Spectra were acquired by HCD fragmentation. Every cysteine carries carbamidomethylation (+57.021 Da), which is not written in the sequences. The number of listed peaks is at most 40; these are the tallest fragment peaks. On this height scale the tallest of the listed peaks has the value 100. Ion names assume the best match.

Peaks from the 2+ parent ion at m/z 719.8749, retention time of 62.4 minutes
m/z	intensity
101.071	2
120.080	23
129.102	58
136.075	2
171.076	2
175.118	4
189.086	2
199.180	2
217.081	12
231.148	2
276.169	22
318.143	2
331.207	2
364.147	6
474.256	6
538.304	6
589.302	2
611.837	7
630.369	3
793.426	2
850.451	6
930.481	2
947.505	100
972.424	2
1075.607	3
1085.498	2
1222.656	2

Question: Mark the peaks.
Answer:
120.08 → imm(F)
136.08 → imm(Y)
175.12 → y1
189.09 → a2
217.08 → b2
276.17 → int FK
318.14 → int PGY
331.21 → y3
364.15 → b3
474.26 → y8(2+)
538.30 → y9(2+)
611.84 → y10(2+)
630.37 → y5
793.43 → y6
850.45 → y7
930.48 → y8-NH3
947.51 → y8
1075.61 → y9

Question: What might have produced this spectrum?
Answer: TDFKPGYWIGVR 0.99